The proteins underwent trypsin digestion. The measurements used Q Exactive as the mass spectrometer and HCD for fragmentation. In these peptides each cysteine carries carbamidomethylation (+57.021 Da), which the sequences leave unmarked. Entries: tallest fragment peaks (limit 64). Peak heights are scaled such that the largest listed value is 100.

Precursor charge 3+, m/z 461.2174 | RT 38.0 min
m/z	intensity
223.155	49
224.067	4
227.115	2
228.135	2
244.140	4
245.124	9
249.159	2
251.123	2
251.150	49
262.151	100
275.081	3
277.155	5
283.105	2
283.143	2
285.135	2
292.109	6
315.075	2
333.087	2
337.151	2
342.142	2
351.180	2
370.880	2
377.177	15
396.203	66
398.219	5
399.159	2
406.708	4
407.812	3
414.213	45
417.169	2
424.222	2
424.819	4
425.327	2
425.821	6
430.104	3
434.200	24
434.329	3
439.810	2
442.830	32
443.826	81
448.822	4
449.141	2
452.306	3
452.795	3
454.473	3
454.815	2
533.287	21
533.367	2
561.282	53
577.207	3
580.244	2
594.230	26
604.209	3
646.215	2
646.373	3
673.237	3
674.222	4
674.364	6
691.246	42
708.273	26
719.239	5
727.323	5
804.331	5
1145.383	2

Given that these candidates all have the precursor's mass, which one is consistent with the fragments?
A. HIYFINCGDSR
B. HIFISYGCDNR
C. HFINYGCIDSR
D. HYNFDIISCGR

Answer: A
How many b and y ions does each candidate match? 9 for A, 2 for B, 4 for C and 0 for D.

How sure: 99%
Peak identities: y2+ = 262.151; y3+ = 377.177; y4+ = 434.200; y5+ = 594.230; y6+ = 708.273; b2+ = 251.150; b3+ = 414.213; b4+ = 561.282; b5+ = 674.364; y2-H2O+ = 244.140; y2-NH3+ = 245.124; y4-NH3+ = 417.169; y5-NH3+ = 577.207; y6-NH3+ = 691.246; y7-NH3+ = 804.331; b3-H2O+ = 396.203; a2+ = 223.155; a4+ = 533.287; a5+ = 646.373; int IN = 228.135; int IY-CO = 249.159; int NC = 275.081; int IY = 277.155; int CGD = 333.087; int IYF = 424.222